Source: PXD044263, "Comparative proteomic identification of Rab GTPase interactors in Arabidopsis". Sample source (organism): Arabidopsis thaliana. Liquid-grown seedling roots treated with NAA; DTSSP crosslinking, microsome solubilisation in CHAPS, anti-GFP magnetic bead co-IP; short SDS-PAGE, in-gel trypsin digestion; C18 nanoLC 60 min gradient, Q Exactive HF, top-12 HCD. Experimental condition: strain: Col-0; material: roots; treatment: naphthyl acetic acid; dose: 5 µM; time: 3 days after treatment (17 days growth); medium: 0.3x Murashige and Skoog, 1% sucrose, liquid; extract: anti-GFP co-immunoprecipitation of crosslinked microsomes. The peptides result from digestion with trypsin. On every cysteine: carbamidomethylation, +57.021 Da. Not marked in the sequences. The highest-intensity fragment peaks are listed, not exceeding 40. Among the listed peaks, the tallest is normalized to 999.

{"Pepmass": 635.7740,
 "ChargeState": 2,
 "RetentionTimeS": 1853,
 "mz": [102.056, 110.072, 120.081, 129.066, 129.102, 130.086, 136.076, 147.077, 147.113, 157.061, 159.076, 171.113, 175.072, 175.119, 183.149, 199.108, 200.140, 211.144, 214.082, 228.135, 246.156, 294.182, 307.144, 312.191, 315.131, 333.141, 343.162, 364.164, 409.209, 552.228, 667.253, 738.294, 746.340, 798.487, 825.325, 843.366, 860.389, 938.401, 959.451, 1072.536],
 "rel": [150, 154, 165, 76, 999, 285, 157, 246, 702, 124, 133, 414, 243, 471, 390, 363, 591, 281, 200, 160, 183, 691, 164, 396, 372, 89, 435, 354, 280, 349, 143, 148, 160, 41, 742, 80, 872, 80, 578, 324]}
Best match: SSGTISADGMGCK
P(correct): 0.99
Modifications: only the fixed ones
Molecular formula: C48H83N15O21S2
Theoretical neutral mass: 1269.5329 Da
Matched intensity: 41%
Bond coverage: 9 of 12
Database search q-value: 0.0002
Neutral mass: 1269.533 Da
What each peak is: 147.113: y1 | 307.144: y2 | 364.164: y3 | 552.228: y5 | 667.253: y6 | 738.294: y7 | 825.325: y8 | 938.401: y9 | 175.072: b2 | 333.141: b4 | 129.102: y1-18 | 130.086: y1-17 | 157.061: b2-18 | 214.082: b3-18 | 315.131: b4-18 | 147.077: a2
Likely co-fragmented peptide: TPLVNNQEEAR, 2+, precursor 635.83. Ions: 175.119: y1 | 199.108: b2 | 246.156: y2 | 312.191: b3 | 746.340: y6 | 860.389: y7 | 959.451: y8 | 1072.536: y9